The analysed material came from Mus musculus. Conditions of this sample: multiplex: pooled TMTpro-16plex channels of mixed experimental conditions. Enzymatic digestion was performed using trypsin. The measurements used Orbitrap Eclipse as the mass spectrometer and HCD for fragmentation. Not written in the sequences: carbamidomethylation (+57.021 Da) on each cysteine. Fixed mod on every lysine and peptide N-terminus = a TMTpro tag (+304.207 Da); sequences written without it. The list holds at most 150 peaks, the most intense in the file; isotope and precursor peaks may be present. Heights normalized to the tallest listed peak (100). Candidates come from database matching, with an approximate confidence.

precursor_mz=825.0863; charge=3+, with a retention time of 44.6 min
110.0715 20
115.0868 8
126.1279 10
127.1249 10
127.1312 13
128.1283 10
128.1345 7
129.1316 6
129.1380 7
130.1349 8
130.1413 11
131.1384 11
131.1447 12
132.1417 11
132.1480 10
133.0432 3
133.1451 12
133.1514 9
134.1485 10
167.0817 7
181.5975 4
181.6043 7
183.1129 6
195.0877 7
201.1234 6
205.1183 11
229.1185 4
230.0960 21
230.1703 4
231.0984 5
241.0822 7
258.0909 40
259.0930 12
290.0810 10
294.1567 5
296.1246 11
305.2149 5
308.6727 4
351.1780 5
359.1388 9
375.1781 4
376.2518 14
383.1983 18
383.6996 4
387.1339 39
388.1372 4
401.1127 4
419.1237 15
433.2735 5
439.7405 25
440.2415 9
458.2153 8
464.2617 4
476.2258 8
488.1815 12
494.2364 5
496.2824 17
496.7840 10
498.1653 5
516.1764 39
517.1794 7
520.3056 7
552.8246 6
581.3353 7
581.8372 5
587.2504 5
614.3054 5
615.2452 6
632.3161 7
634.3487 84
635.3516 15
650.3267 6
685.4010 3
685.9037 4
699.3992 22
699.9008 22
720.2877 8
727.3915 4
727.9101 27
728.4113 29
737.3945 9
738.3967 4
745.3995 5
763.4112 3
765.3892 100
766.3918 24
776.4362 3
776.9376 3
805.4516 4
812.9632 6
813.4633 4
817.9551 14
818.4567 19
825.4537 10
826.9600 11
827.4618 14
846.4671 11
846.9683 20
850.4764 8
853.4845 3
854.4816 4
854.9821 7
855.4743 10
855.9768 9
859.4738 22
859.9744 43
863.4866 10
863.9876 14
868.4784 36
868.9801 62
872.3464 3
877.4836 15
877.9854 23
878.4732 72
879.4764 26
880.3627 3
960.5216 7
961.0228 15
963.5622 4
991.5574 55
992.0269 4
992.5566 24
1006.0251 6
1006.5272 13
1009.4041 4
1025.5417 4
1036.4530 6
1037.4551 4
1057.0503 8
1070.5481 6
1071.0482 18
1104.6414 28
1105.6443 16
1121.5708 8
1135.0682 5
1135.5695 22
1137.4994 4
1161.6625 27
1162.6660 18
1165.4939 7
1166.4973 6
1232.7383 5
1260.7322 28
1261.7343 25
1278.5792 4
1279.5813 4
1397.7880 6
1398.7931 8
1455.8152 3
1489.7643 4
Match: AGSNMLLIGVHGPTTPCEEVS (confidence 0.99)
Cleavages seen: 18 of 20 | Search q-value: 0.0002 | From protein: Filamin-B (Flnb, Q80X90) | Location: 2540-2560 | Taxon: Mus musculus | Measured neutral mass: 2472.237 Da | Peptide ends: one end was not made by the enzyme
Marked peaks: y2 +VS at 205.1183, y6 at 720.2877, b1 +A at 376.2518, b2 +G at 433.2735, b3 +S at 520.3056, b4 +N at 634.3487, b5 +M at 765.3892, b6 +L at 878.4732, b7 +L at 991.5574, b8 +I at 1104.6414, b9 +G at 1161.6625, b10 +V at 1260.7322, b11 +H at 1397.7880, b11^2 at 699.3992, b12^2 +G at 727.9101, b13^2 +P at 776.4362, b14^2 +T at 826.9600, b15^2 +T at 877.4836, b17^2 +PC at 1006.0251, b18^2 +E at 1070.5481, b19^2 +E at 1135.0682, b14-H2O^2 at 817.9551, b15-H2O^2 at 868.4784, a5 at 737.3945, a6 at 850.4764, a7 at 963.5622, a10 at 1232.7383, int. HG at 195.0877, int. EV-CO at 201.1234, int. EV at 229.1185, int. PC-CO at 230.0960, int. EE-CO at 231.0984, int. EE-H2O at 241.0822, int. PC at 258.0909, int. EE at 259.0930, int. CE at 290.0810, int. GVH at 294.1567, int. GVHG at 351.1780, int. TPC at 359.1388, int. PCE at 387.1339, int. CEE-H2O at 401.1127, int. CEE at 419.1237, int. TPCE at 488.1815, int. PCEE at 516.1764, int. PCEEV at 615.2452, Imm-H at 110.0715, Imm-C(cam) at 133.0432, tag ion at 305.2149, reporter at 126.1279, reporter at 127.1249, reporter at 127.1312, reporter at 128.1283, reporter at 128.1345, reporter at 129.1316, reporter at 129.1380, reporter at 130.1349, reporter at 130.1413, reporter at 131.1384, reporter at 131.1447, reporter at 132.1417, reporter at 132.1480, reporter at 133.1451, reporter at 133.1514, reporter at 134.1485, int. PCE 13C at 388.1372, int. PCEE 13C at 517.1794, b4 13C at 635.3516, b11^2 13C at 699.9008, b12^2 13C at 728.4113, a5 13C at 738.3967, b5 13C at 766.3918, b13^2 13C at 776.9376, b14-H2O^2 13C at 818.4567, b14^2 13C at 827.4618, b15-H2O^2 13C at 868.9801, b15^2 13C at 877.9854, b6 13C at 879.4764, b7 13C at 992.5566, b17^2 13C at 1006.5272, b8 13C at 1105.6443, b9 13C at 1162.6660, b10 13C at 1261.7343, b11 13C at 1398.7931